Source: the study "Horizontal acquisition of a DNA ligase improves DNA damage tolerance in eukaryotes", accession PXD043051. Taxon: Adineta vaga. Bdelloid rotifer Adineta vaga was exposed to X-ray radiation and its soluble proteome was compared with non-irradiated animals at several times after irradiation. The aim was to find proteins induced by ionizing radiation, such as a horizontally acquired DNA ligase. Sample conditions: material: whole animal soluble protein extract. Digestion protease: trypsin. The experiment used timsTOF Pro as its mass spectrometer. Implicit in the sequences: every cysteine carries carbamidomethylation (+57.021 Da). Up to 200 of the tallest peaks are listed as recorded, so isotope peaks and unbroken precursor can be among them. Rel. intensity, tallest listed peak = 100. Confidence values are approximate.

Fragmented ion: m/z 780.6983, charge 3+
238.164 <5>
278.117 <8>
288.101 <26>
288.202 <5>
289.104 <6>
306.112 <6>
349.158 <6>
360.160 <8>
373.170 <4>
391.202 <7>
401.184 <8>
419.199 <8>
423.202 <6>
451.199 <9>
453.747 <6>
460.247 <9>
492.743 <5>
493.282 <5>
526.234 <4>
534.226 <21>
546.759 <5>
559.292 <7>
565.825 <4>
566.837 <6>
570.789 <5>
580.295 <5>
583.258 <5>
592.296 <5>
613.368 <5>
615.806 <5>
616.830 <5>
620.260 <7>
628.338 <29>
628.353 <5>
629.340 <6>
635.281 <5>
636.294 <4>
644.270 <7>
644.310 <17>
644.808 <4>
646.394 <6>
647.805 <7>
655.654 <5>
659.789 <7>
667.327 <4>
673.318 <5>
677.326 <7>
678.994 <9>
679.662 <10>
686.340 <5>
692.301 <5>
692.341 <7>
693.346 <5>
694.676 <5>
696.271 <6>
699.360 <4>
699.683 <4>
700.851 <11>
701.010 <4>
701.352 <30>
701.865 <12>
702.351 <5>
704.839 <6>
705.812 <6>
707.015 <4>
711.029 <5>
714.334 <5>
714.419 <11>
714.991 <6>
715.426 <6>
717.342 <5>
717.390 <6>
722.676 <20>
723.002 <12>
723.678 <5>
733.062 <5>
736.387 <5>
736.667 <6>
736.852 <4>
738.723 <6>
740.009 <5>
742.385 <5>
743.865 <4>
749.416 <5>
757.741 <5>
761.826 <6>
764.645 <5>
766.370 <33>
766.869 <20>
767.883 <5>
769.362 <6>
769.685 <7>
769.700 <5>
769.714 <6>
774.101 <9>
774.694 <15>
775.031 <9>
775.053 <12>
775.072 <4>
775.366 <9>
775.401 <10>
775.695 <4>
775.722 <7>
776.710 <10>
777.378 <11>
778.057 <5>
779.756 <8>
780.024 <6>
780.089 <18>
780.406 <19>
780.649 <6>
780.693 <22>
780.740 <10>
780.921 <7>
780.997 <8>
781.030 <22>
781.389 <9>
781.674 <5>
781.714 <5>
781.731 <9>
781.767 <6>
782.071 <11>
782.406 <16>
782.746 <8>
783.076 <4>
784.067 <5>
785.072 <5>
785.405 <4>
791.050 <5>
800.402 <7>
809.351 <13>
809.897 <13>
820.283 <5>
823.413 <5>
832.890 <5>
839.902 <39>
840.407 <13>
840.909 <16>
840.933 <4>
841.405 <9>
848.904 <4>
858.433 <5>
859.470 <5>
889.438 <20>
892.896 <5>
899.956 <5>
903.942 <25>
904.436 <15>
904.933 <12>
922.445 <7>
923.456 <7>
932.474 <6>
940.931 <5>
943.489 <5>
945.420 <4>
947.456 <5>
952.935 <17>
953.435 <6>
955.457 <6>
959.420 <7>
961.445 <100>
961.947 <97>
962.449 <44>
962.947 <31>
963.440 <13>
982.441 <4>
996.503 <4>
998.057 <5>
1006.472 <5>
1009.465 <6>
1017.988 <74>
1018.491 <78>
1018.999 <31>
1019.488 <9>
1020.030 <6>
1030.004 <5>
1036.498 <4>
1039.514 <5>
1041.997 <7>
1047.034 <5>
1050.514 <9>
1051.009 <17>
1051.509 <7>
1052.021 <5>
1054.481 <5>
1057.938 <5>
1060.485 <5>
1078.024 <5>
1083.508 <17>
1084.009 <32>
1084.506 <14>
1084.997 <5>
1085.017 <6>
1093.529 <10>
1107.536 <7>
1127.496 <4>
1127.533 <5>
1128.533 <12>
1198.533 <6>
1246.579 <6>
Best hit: SSMIDQFMLGHGFNSEVAQNK
Certainty: confident
PTMs: none
Mass error: +2.4 ppm
Bond coverage: 14 of 20
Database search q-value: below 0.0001
Residues the ladder does not order: S15-V17, A18-K21
Matched peaks:
278.117 a3
288.101 b3-H2O
289.104 b3-H2O M+1
306.112 b3
360.160 internal MID
391.202 a4
401.184 b4-H2O
419.199 b4
460.247 y4
534.226 b5
615.806 y11++
644.270 b6-H2O
644.310 y12++
644.808 y12++ M+1
678.994 y18+++
692.341 y13-NH3++
700.851 y13++
722.676 y19+++
766.370 y14++
766.869 y14++ M+1
774.694 precursor-H2O+++
775.031 precursor-H2O+++ M+1
775.366 precursor-H2O+++ M+2
775.401 y7
775.695 precursor-H2O+++ M+3
780.693 precursor+++
809.351 b7
839.902 y15++
840.407 y15++ M+1
840.909 y15++ M+2
841.405 y15++ M+3
889.438 y8
903.942 y16++
904.436 y16++ M+1
904.933 y16++ M+2
940.931 b17++
952.935 y17-NH3++
953.435 y17-NH3++ M+1
961.445 y17++
961.947 y17++ M+1
962.449 y17++ M+2
962.947 y17++ M+3
1009.465 y18-NH3++
1017.988 y18++
1018.491 y18++ M+1
1018.999 y18++ M+2
1036.498 y9
1083.508 y19++
1084.009 y19++ M+1
1084.506 y19++ M+2
1085.017 y19++ M+3
1093.529 y10